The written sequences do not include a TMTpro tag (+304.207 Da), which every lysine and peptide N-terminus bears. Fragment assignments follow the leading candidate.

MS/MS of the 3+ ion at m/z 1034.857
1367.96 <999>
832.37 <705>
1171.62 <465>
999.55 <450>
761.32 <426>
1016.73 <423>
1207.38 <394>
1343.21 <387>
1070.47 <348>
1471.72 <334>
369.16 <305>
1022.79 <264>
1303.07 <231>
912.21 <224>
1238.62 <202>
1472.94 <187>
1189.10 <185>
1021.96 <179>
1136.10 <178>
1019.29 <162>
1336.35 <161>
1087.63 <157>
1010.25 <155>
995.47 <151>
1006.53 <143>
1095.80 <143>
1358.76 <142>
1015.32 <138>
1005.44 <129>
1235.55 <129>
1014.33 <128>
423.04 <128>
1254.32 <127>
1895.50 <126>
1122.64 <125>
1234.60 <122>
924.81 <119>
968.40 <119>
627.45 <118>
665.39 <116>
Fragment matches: 369.16 = y3, 627.45 = y5, 912.21 = y8, 999.55 = y9, 1070.47 = y10, 1207.38 = y11, 1336.35 = y12, 924.81 = y17^2, 1087.63 = y20^2, 1136.10 = y21^2, 1171.62 = y22^2, 1343.21 = y25^2, 761.32 = b4, 832.37 = b5, 1016.73 = b16^2, 1095.80 = b18^2, 1189.10 = b20^2, 1238.62 = b21^2, 1303.07 = b22^2, 1367.96 = b23^2, 1358.76 = b23-H2O^2
Top hit: IVEDAPPIDLQAEAQ[+0.9840]HASGEVEEPPR
Posterior probability: 0.75
Could also be: IVEDAPPIDLQ[+0.9840]AEAQHASGEVEEPPR - 0.20
Protein: DNA-directed RNA polymerase II subunit RPB2 (Polr2b, Q8CFI7) | Protein positions: 58-83 | Protein's organism: Mus musculus | Precursor neutral mass: 3101.549 Da

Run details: Source organism: Mus musculus. Experimental condition: strain: E14 embryonic stem cells, DPY30-mAID; material: cells; extract: immunoprecipitate; mixed conditions: vehicle (DMSO) 0 h and auxin 8 h; anti-RNA polymerase II and IgG control pull-downs. The digestion used trypsin. For these measurements the instrument was Orbitrap Fusion Lumos and fragmentation was done by CID. Low-resolution MS/MS; allow 0.5 m/z on fragment masses.